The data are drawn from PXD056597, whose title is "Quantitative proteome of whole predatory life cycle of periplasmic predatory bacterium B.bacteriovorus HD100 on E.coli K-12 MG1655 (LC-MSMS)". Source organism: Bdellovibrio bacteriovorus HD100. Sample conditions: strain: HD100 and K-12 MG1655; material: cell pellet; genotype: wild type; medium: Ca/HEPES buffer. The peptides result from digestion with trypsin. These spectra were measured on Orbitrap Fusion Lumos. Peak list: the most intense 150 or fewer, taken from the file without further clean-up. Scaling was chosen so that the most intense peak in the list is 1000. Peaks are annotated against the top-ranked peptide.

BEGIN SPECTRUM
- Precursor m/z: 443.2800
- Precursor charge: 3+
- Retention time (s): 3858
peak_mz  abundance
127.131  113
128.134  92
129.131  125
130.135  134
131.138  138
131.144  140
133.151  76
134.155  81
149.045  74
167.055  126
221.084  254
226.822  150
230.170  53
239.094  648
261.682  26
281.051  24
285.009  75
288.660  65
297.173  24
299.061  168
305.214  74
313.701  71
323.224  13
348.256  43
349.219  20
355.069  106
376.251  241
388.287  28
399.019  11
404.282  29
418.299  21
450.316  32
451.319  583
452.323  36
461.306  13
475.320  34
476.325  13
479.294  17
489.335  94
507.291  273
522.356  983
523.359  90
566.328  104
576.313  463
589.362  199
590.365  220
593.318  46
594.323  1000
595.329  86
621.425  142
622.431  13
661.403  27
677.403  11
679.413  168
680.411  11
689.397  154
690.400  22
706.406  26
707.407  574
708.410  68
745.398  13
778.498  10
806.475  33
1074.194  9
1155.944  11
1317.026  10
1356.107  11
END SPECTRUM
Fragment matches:
451.319,y1+
522.356,y2+
261.682,y2++
621.425,y3+
376.251,b1+
507.291,b2+
594.323,b3+
707.407,b4+
806.475,b5+
576.313,b3-H2O+
689.397,b4-H2O+
348.256,a1+
479.294,a2+
566.328,a3+
679.413,a4+
305.214,tag ion
127.131,reporter ion
128.134,reporter ion
129.131,reporter ion
130.135,reporter ion
131.138,reporter ion
131.144,reporter ion
133.151,reporter ion
134.155,reporter ion
452.323,y1+ iso1
523.359,y2+ iso1
595.329,b3+ iso1
622.431,y3+ iso1
680.411,a4+ iso1
690.400,b4-H2O+ iso1
708.410,b4+ iso1
Putative peptide: [TMTpro]-AMSLVAK[TMTpro]
Confidence in the match: 0.95
PTMs: a TMTpro tag on the N-terminus and a TMTpro tag on K7
Formula: C47[13C]14H108N10[15N]4O15S
Theoretical neutral mass: 1326.8190 Da
Mass error: -0.7 ppm
Matched intensity: 69%
Bond coverage: 6 of 6
Source protein: Uncharacterized protein (Bd1797, Q6MM47)
Protein's organism: Bdellovibrio bacteriovorus
Observed mass: 1326.818 Da
Order not fixed by the main ion series: none